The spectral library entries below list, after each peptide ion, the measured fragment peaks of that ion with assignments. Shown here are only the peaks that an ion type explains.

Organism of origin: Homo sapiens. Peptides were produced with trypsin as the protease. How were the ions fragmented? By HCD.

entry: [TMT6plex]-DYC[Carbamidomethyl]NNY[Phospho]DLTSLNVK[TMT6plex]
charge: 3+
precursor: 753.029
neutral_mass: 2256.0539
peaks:
136.076 | 269 (Y immonium)
171.076 | 83 (int(TS-H2O))
173.128 | 129 (int(SL-CO))
189.087 | 51 (int(TS))
201.123 | 179 (int(SL))
215.139 | 61 (int(LT))
216.042 | 658 (Y(ph) immonium)
230.170 | 609 (tag ion)
345.197 | 204 (b1)
376.275 | 1000 (y1)
473.107 | 57 (int(NY[Phospho]D))
475.344 | 401 (y2)
480.264 | 55 (a2)
508.260 | 274 (b2)
572.360 | 118 (y3-NH3)
589.387 | 933 (y3)
640.296 | 125 (a3)
668.290 | 326 (b3)
702.471 | 271 (y4)
782.333 | 271 (b4)
789.503 | 275 (y5)
879.346 | 74 (b5-NH3)
890.553 | 174 (y6)
896.378 | 269 (b5)
1139.407 | 117 (b6)
1237.408 | 70 (b7-NH3)
1238.408 | 75 (b7-NH3 M+1)
1254.429 | 329 (b7)
Match confidence: 99%

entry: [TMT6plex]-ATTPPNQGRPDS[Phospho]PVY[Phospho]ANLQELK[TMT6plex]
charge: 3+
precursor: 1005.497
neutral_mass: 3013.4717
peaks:
230.170 | 831 (tag ion)
273.212 | 145 (a1)
301.207 | 281 (b1)
374.260 | 80 (a2)
376.275 | 478 (y1)
402.254 | 297 (b2)
475.307 | 172 (a3)
485.292 | 139 (b3-H2O)
489.359 | 327 (y2)
503.302 | 561 (b3)
576.819 | 421 (b9++)
618.402 | 202 (y3)
625.345 | 67 (b10++)
673.853 | 75 (b11-H2O++)
682.859 | 844 (b11++)
717.370 | 1000 (b12-H3PO4++)
746.460 | 142 (y4)
859.544 | 94 (y5)
972.839 | 298 (prec-H3PO4+++)
973.584 | 106 (y6)
1044.623 | 176 (y7)
1135.609 | 87 (b9-NH3)
1207.596 | 84 (y19-H3PO4++)
1287.649 | 71 (y8)
1483.774 | 134 (y10)
Match confidence: 99%